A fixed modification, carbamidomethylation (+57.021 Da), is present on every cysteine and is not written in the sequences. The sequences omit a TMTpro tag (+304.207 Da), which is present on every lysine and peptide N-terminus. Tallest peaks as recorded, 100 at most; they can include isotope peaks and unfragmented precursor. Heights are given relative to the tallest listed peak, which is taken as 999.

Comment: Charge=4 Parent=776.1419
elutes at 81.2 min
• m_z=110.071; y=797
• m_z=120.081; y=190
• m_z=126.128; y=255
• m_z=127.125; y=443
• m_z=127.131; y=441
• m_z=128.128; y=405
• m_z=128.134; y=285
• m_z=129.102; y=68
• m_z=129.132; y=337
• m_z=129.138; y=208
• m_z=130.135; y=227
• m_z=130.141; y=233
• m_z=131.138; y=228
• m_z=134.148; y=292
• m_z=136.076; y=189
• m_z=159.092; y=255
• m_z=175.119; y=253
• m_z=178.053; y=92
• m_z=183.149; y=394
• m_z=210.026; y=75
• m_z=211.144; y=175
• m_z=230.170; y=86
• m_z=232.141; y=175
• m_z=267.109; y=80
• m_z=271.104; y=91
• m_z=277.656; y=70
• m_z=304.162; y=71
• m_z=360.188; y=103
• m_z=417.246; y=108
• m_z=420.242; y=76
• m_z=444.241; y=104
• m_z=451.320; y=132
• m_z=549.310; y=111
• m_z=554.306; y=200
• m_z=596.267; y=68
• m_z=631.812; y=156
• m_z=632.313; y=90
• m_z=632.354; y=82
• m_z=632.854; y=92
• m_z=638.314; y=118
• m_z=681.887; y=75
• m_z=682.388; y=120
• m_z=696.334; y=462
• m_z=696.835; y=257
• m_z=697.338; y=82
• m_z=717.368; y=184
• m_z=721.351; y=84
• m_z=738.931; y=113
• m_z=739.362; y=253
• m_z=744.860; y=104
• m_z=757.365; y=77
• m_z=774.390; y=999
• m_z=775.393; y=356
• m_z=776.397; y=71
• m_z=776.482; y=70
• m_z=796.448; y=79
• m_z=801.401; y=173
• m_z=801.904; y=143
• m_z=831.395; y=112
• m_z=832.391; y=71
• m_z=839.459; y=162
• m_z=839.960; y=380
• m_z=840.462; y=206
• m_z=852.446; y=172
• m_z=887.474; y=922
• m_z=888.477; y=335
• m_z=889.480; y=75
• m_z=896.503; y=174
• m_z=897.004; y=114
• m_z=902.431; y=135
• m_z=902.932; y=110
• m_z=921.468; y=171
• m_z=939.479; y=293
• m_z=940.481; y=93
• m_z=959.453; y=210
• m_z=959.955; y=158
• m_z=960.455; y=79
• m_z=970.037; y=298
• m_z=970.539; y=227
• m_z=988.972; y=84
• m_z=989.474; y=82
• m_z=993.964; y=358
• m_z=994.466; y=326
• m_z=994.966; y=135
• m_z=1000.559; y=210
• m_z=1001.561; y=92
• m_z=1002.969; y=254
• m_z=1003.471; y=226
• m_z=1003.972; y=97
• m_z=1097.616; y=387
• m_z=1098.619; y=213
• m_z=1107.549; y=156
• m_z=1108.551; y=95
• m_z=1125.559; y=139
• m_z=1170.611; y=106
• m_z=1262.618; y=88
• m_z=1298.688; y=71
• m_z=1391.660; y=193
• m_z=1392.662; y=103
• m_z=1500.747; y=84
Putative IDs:
1. DSMTISWHEPLSDGGSPILGYHIER 99%
Modified residues: only the fixed ones | Chemical formula: C131[13C]7H210N34[15N]2O43S | Mass error: +4.4 ppm | Explained intensity: 81% | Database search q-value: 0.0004 | Protein's organism: Mus musculus | Residues the ladder does not order: S2-M3, S12-D13
Interpreted peaks:
- y1+, 175.119
- y2+, 304.162
- y3+, 417.246
- y4+, 554.306
- y4++, 277.656
- y5+, 717.368
- y6+, 774.390
- y7+, 887.474
- y7++, 444.241
- y8+, 1000.559
- y9+, 1097.616
- y9++, 549.310
- y12+, 1298.688
- y14+, 1500.747
- b1+, 420.242
- b3+, 638.314
- b4+, 739.362
- b5+, 852.446
- b6+, 939.479
- b7+, 1125.559
- b8+, 1262.618
- b8++, 631.812
- b9+, 1391.660
- b9++, 696.334
- b10++, 744.860
- b11++, 801.401
- b13++, 902.431
- b15++, 959.453
- b16++, 1002.969
- y6-NH3+, 757.365
- b4-H2O+, 721.351
- b6-H2O+, 921.468
- b7-H2O+, 1107.549
- b16-H2O++, 993.964
- int. PL-CO, 183.149
- int. PL, 211.144
- int. HE, 267.109
- imm(H), 110.071
- imm(Y), 136.076
- imm(W), 159.092
- tag reporter, 126.128
- tag reporter, 127.125
- tag reporter, 127.131
- tag reporter, 128.128
- tag reporter, 128.134
- tag reporter, 129.132
- tag reporter, 129.138
- tag reporter, 130.135
- tag reporter, 130.141
- tag reporter, 131.138
- tag reporter, 134.148
- b8++ isotope, 632.313
- b9++ isotope, 696.835
- b9++ 2nd isotope, 697.338
- y6+ isotope, 775.393
- y6+ 2nd isotope, 776.397
- b11++ isotope, 801.904
- y7+ isotope, 888.477
- y7+ 2nd isotope, 889.480
- b13++ isotope, 902.932
- b6+ isotope, 940.481
- b15++ isotope, 959.955
- b15++ 2nd isotope, 960.455
- b16-H2O++ isotope, 994.466
- b16-H2O++ 2nd isotope, 994.966
- y8+ isotope, 1001.561
- b16++ isotope, 1003.471
- b16++ 2nd isotope, 1003.972
- y9+ isotope, 1098.619
- b7-H2O+ isotope, 1108.551
- b9+ isotope, 1392.662

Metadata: Organisms in this study: Acyrthosiphon pisum and Mus musculus. Sample conditions: material: tissue membrane protein fraction (pooled TMT mix of six tissues); tmt channels: kidney, heart, brain, liver, brown adipose tissue, white adipose tissue (2 replicates each), tissue mixture; extract: SDC-ACE enriched de-palmitoylated peptides; method: TMTpro labelling, high pH RP fractionation, Orbitrap Exploris 480, HCD; fraction: high pH fraction 04. Enzyme: trypsin. Acquired with HCD fragmentation.